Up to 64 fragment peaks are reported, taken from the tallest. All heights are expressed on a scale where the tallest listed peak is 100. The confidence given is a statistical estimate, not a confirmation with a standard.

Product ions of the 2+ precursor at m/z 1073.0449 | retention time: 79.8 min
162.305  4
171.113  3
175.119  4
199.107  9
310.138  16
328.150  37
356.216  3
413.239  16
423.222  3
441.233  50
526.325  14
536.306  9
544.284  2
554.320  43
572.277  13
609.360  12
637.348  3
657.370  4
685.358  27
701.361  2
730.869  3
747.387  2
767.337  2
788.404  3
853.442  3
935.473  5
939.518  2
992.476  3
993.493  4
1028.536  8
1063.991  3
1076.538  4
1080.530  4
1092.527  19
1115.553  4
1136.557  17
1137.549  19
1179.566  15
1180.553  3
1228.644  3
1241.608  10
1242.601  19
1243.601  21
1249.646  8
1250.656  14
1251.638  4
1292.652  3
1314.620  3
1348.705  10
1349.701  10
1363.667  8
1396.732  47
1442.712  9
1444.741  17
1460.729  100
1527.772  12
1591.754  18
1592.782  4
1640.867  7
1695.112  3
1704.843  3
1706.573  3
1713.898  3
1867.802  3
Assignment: PTEILMPALSPTM[+15.9949]EEGTLAK
Estimated confidence: very high
Mods: oxidation on M13
Chemical formula: C93H157N21O32S2
Calculated monoisotopic mass: 2144.0745 Da
Error: +0.4 ppm
Backbone bonds with an ion: 11 of 19
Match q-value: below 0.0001
Protein: Acetyltransferase component of pyruvate dehydrogenase complex (Pden_3890, A1B8W2)
Protein's organism: Paracoccus denitrificans
Neutral mass: 2144.075 Da
Order taken from the database: P1-T2, P11-M13, E15-K20
Ions assigned: y7+ = 747.39, y10+ = 1092.53, y11+ = 1179.57, y12+ = 1292.65, y13+ = 1363.67, y14+ = 1460.73, y14++ = 730.87, y15+ = 1591.75, y16+ = 1704.84, b2+ = 199.11, b3+ = 328.15, b4+ = 441.23, b5+ = 554.32, b6+ = 685.36, b8+ = 853.44, b14+ = 1527.77, y11-CH4SO+ = 1115.55, y12-CH4SO+ = 1228.64, y14-CH4SO+ = 1396.73, y14-H2O+ = 1442.71, b3-H2O+ = 310.14, b4-H2O+ = 423.22, b5-H2O+ = 536.31, b15-CH4SO+ = 1592.78, a2+ = 171.11, a4+ = 413.24, a5+ = 526.33, int(EIL) = 356.22

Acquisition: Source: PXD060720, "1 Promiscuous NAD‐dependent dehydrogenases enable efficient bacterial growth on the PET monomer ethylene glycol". The biological source of the sample is Paracoccus denitrificans SD1. The sample: material: cells. enzyme=trypsin. The instrument in this experiment was Orbitrap Exploris 480; ions were fragmented by HCD.